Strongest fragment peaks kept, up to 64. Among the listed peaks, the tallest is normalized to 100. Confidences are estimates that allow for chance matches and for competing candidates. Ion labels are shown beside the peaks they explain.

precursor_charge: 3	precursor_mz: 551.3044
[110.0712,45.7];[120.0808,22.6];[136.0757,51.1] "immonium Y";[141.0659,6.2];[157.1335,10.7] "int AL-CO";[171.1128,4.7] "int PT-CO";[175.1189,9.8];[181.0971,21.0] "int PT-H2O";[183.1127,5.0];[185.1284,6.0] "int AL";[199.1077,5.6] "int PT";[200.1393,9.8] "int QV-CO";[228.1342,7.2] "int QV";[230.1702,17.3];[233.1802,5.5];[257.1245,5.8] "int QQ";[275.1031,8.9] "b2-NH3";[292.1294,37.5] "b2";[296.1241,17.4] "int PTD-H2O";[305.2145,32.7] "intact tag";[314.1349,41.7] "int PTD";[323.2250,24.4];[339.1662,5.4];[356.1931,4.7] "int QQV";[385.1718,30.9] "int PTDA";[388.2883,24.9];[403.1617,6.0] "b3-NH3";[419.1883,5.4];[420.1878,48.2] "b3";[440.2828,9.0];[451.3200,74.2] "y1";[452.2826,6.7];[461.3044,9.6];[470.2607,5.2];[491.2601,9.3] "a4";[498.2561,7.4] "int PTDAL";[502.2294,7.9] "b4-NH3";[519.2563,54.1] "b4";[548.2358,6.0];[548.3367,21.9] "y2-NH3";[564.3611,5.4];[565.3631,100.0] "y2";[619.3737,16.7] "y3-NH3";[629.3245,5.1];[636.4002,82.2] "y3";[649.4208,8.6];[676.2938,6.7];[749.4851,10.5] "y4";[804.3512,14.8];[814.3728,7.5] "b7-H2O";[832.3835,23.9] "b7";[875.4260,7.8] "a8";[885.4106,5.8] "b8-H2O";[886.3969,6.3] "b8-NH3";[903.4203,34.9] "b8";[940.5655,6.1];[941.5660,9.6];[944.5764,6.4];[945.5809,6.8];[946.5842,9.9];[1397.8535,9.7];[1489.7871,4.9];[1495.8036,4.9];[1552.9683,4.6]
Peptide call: YQQVPTDALANK(+304.21)
Certainty: very strong
Next best: none
Mods: a TMTpro tag on K12
Theoretical neutral mass: 1650.8902 Da
Intensity explained: 72%
Observed mass: 1650.891 Da
Order not shown by the fragments: Y1-Q2, P5-D7

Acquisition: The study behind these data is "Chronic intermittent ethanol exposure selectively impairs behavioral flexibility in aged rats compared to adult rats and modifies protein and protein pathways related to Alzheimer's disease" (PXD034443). The analysed material came from Rattus norvegicus. Recorded for this sample: material: hippocampus; time: young adult (8 weeks old at start); tmt mix: ethanol gavage and water gavage rats; fraction: 17. Digestion: trypsin. The measurements were made on Q Exactive HF.